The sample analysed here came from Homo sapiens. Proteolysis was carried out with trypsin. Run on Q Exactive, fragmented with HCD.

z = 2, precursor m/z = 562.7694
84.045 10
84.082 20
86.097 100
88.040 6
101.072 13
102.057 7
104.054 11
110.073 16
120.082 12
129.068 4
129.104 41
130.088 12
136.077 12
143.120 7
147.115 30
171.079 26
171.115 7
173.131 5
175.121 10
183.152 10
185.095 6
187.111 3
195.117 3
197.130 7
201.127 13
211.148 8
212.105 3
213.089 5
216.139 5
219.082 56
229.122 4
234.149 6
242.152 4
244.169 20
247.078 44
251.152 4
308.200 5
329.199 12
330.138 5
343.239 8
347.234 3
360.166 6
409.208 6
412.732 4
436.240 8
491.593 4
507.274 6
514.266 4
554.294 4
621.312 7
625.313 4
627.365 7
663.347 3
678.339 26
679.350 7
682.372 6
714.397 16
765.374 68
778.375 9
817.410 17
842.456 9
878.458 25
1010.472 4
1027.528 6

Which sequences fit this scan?
1. DMLSGNAGGFR 99%

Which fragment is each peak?
86.10 Imm-L/I, 88.04 a1, 101.07 int(AG-CO), 104.05 Imm-M, 120.08 Imm-F, 129.07 int(AG), 173.13 int(LS-CO), 175.12 y1, 201.13 int(LS), 219.08 a2, 247.08 b2, 360.17 b3, 436.24 y4, 507.27 y5, 621.31 y6, 678.34 y7, 765.37 y8, 878.46 y9

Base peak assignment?
Assignment for m/z 86.097: Imm-L/I, i.e. the immonium ion of leucine or isoleucine.